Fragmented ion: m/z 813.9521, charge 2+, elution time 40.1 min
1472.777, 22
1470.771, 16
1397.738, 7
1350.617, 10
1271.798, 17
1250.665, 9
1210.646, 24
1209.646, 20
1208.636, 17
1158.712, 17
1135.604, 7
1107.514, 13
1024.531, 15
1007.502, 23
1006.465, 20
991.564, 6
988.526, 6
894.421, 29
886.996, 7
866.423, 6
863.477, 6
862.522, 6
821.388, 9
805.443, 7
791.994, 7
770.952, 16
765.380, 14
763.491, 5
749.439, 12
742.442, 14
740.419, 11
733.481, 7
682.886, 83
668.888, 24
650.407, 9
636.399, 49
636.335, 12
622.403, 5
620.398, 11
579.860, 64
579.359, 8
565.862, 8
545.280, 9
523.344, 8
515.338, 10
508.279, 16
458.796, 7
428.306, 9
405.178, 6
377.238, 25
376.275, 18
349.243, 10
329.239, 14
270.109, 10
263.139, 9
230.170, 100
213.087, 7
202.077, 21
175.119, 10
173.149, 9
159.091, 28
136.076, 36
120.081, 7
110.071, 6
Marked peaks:
263.139  y2
620.398  y3
733.481  y4
862.522  y5
991.564  y6
1250.665  y8
377.238  b1
508.279  b2
636.335  b3
765.380  b4
894.421  b5
1007.502  b6
682.886  b7++
349.243  a1
866.423  a5
805.443  precursor-NH3++
120.081  imm(F)
230.170  intact tag
Candidate peptides:
* (tmt)-FMQEELK(tmt)PF - 0.99
Modifications: a TMT 6/10/11-plex tag on the N-terminus and a TMT 6/10/11-plex tag on K7 | Chemical formula: C71[13C]8H121N13[15N]2O19S | Theoretical neutral mass: 1625.8893 Da | Bonds covered: 7 of 8 | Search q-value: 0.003 | Source protein: Alpha/beta hydrolase (EU348_07120, A0A411DL30) | Location: 139-147 | Neutral mass: 1625.890 Da

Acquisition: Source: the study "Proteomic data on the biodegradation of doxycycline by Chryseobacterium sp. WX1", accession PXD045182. Taxonomy: Chryseobacterium sp. P567. Experimental condition: strain: WX1; material: cells; time: 24 h; medium: doxycycline degradation medium. For digestion, trypsin was used. Acquired on Orbitrap Exploris 480 with HCD.